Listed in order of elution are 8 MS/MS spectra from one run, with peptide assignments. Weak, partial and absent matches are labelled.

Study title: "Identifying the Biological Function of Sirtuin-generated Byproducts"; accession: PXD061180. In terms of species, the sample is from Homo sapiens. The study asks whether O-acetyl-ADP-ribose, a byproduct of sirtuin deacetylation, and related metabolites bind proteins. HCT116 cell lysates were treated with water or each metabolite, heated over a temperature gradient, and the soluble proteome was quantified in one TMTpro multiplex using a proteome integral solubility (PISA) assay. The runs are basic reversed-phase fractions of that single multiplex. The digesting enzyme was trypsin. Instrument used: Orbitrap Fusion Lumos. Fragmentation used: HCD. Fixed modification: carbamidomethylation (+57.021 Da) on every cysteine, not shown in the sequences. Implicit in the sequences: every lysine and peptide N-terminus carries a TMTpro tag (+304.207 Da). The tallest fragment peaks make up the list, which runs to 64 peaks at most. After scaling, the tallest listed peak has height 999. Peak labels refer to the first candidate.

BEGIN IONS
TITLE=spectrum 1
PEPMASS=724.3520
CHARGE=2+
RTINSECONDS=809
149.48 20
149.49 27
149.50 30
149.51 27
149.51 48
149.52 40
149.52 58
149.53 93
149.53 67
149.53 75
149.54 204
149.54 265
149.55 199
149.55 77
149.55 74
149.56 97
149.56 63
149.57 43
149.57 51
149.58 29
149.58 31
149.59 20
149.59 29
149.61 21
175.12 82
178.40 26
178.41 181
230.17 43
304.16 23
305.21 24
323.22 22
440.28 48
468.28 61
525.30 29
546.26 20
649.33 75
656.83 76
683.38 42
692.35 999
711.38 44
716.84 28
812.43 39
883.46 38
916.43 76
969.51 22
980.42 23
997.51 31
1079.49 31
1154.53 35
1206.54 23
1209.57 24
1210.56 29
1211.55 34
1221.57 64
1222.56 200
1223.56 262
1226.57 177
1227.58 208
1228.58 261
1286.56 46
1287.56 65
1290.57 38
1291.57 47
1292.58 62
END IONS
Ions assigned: 175.12 y1, 304.16 y2, 980.42 y8, 468.28 b1, 525.30 b2, 711.38 b3, 812.43 b4, 883.46 b5, 997.51 b6, 916.43 y8-CH4SO, 440.28 a1, 683.38 a3, 969.51 a6, 692.35 parent-CH4SO++, 305.21 tag ion
First choice: YGWTANM[+15.9949]ER (probable, 90%)
Theoretical neutral mass: 1446.6886 Da
Mass error: +0.6 ppm
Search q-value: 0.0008

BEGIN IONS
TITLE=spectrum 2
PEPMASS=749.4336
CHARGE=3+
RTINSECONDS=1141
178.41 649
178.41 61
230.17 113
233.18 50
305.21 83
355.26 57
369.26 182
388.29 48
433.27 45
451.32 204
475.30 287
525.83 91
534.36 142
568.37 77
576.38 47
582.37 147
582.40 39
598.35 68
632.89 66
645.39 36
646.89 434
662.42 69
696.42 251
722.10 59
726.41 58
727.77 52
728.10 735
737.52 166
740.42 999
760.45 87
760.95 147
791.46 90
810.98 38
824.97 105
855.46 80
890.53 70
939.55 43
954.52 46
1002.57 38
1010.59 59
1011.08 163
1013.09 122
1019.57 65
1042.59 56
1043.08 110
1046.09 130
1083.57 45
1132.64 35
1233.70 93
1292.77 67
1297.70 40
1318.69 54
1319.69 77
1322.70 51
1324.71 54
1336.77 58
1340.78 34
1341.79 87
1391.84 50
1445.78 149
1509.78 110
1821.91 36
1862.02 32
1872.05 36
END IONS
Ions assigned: 451.32 y1, 598.35 y2, 726.41 y3, 855.46 y4, 954.52 y5, 1083.57 y6, 1297.70 y8, 1509.78 y10, 737.52 b1, 369.26 b1++, 475.30 b3++, 525.83 b4++, 582.37 b5++, 1292.77 b6, 646.89 b6++, 1391.84 b7, 696.42 b7++, 760.95 b8++, 824.97 b9++, 534.36 y2-CH4SO, 662.42 y3-CH4SO, 791.46 y4-CH4SO, 890.53 y5-CH4SO, 1019.57 y6-CH4SO, 1233.70 y8-CH4SO, 1445.78 y10-CH4SO, 728.10 parent-CH4SO+++, 305.21 tag ion
First choice: KPDTIEVQ[+0.9840]QM[+15.9949]K (secure, 98%)
Theoretical neutral mass: 2245.2810 Da
Mass error: -0.9 ppm
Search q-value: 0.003

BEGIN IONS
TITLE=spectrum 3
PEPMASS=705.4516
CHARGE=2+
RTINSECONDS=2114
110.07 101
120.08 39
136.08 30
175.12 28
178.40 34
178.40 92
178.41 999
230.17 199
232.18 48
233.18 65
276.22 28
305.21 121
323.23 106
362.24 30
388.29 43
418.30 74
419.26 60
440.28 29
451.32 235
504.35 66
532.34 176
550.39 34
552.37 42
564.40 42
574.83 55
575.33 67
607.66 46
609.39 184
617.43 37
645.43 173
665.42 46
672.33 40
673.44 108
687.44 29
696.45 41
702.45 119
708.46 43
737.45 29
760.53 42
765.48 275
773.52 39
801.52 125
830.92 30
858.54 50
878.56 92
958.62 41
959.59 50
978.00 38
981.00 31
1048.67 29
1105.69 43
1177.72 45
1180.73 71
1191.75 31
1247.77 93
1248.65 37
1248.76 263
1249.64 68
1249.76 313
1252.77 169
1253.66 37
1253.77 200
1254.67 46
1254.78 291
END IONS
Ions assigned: 451.32 y1, 552.37 y2, 609.39 y3, 708.46 y4, 765.48 y5, 878.56 y6, 1048.67 y8, 362.24 b1, 419.26 b2, 532.34 b3, 645.43 b4, 702.45 b5, 801.52 b6, 858.54 b7, 959.59 b8, 504.35 a3, 617.43 a4, 773.52 a6, 696.45 parent-H2O++, 305.21 tag ion
First choice: GGLIGVGTK (secure, 99%)
Theoretical neutral mass: 1408.8899 Da
Mass error: -0.9 ppm
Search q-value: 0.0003

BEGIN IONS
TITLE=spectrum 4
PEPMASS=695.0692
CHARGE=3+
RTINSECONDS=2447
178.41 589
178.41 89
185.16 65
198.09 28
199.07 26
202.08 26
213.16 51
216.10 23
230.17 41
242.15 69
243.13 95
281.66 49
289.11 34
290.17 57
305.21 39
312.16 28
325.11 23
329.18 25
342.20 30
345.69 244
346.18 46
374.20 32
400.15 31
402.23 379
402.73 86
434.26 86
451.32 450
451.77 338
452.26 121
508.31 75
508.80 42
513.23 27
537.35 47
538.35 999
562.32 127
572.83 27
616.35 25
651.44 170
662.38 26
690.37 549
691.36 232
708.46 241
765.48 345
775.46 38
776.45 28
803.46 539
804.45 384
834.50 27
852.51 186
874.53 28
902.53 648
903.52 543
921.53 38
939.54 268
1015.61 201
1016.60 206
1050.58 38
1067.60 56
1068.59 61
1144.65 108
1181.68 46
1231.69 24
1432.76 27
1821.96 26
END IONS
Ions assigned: 451.32 y1, 538.35 y2, 651.44 y3, 708.46 y4, 765.48 y5, 852.51 y6, 939.54 y7, 1068.59 y8, 1181.68 y9, 434.26 b1, 562.32 b2, 690.37 b3, 803.46 b4, 902.53 b5, 1015.61 b6, 1144.65 b7, 1231.69 b8, 1432.76 b11, 834.50 y6-H2O, 921.53 y7-H2O, 1050.58 y8-H2O, 662.38 a3, 775.46 a4, 874.53 a5, 185.16 int. IV-CO, 202.08 int. SGG, 213.16 int. IV, 242.15 int. QI, 243.13 int. IQ[+0.9840], 289.11 int. SSGG, 342.20 int. VIQ[+0.9840], 305.21 tag ion
First choice: EQQIVIQ[+0.9840]SSGGLSK (secure, 98%)
Theoretical neutral mass: 2082.1818 Da
Mass error: +1.9 ppm
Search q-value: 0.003
From protein: Stress-70 protein, mitochondrial (HSPA9, P38646)

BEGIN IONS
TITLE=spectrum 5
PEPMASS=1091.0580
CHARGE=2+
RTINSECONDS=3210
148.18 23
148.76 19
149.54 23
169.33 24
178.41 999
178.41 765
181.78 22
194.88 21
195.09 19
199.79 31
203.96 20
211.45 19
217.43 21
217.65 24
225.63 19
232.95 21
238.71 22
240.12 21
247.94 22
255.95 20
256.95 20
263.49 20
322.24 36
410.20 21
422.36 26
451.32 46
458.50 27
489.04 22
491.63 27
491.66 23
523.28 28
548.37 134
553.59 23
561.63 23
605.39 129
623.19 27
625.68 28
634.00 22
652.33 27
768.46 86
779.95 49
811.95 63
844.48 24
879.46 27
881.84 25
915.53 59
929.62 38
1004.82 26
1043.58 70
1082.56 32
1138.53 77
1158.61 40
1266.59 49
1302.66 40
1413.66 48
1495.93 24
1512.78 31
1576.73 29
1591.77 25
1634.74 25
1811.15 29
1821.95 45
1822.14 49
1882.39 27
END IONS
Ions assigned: 451.32 y1, 548.37 y2, 605.39 y3, 768.46 y4, 915.53 y5, 1043.58 y7, 1158.61 y8, 1302.66 y10, 523.28 b1, 652.33 b2, 879.46 b4, 1138.53 b7, 1266.59 b9, 1413.66 b10, 1576.73 b11, 1082.56 parent-NH3++
First choice: W[+31.9898]ELNSGDGAFYGPK (probable, 90%)
Theoretical neutral mass: 2180.1035 Da
Mass error: -1.0 ppm
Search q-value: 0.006
From protein: Threonine--tRNA ligase 1, cytoplasmic (TARS1, P26639)

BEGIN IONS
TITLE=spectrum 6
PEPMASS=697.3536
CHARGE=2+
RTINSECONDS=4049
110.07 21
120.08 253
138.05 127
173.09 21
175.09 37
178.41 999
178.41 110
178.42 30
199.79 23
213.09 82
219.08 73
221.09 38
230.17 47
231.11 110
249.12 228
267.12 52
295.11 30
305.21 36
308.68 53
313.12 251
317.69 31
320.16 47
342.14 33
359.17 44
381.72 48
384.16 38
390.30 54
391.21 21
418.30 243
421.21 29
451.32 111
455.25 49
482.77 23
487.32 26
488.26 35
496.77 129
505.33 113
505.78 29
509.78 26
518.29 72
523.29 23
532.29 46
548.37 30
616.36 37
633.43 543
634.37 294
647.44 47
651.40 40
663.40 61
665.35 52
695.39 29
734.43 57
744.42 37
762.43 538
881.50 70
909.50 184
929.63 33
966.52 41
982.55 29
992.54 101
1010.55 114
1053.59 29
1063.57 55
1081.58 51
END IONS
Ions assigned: 313.12 y2, 384.16 y3, 418.30 b1, 505.33 b2, 634.37 b3, 762.43 b4, 909.50 b5, 1010.55 b6, 1081.58 b7, 249.12 y2-CH4SO, 295.11 y2-H2O, 320.16 y3-CH4SO, 421.21 y4-CH4SO, 487.32 b2-H2O, 616.36 b3-H2O, 744.42 b4-H2O, 992.54 b6-H2O, 1063.57 b7-H2O, 390.30 a1, 734.43 a4, 881.50 a5, 982.55 a6, 1053.59 a7, 665.35 parent-CH4SO++, 120.08 immonium F, 305.21 tag ion
First choice: ISEQFTAM[+15.9949]F (secure, 99%)
Theoretical neutral mass: 1392.6920 Da
Mass error: +0.5 ppm
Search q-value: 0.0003

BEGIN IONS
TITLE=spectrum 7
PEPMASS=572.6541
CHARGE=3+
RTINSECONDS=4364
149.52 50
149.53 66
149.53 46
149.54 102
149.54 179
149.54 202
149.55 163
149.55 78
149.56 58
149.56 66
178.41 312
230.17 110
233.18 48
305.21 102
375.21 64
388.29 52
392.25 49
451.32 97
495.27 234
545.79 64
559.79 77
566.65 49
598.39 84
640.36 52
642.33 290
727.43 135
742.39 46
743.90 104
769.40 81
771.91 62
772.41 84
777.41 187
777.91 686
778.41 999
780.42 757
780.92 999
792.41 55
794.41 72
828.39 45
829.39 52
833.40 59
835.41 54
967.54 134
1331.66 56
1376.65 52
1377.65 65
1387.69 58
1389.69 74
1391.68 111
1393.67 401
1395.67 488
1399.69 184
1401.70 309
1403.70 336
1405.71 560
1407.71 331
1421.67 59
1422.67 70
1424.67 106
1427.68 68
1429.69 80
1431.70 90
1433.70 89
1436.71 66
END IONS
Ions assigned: 451.32 y1, 598.39 y2, 375.21 y3++, 392.25 b1, 640.36 b3, 967.54 b6, 566.65 parent-H2O+++, 305.21 tag ion
First choice: STFVLDEFK + a sodium ion in place of a proton (+21.982 Da) (site open) (uncertain, 40%)

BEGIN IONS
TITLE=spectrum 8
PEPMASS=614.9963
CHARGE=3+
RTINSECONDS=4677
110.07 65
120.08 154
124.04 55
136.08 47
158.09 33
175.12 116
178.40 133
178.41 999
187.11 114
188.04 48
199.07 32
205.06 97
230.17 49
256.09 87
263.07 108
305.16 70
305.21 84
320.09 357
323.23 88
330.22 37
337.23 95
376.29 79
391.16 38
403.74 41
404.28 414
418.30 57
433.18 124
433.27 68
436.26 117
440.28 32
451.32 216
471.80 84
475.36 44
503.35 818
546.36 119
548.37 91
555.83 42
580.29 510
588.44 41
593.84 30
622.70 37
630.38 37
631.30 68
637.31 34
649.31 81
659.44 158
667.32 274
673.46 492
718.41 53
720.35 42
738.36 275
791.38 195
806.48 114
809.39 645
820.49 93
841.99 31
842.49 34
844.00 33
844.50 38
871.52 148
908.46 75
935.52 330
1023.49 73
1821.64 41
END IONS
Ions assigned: 175.12 y1, 580.29 y4, 667.32 y5, 738.36 y6, 809.39 y7, 908.46 y8, 1023.49 y9, 720.35 y13++, 404.28 b1, 503.35 b2, 673.46 b4, 820.49 b5, 935.52 b6, 158.09 y1-NH3, 305.16 y2-NH3, 649.31 y5-H2O, 791.38 y7-H2O, 871.52 b6-CH4SO, 376.29 a1, 475.36 a2, 588.44 a3, 199.07 int. SE[-18.0106], 205.06 int. GM[+15.9949], 263.07 int. M[+15.9949]D, 320.09 int. GM[+15.9949]D, 433.18 int. IGM[+15.9949]D, 120.08 immonium F, 305.21 tag ion
First choice: VVIGM[+15.9949]DVAASE[-18.0106]FFR (favoured, 75%); or VVIGM[+15.9949]DVAAS[-18.0106]EFFR (outside chance, 10%)
Too few site-determining ions to place the modification firmly.
From protein: Alpha-enolase (ENO1, P06733)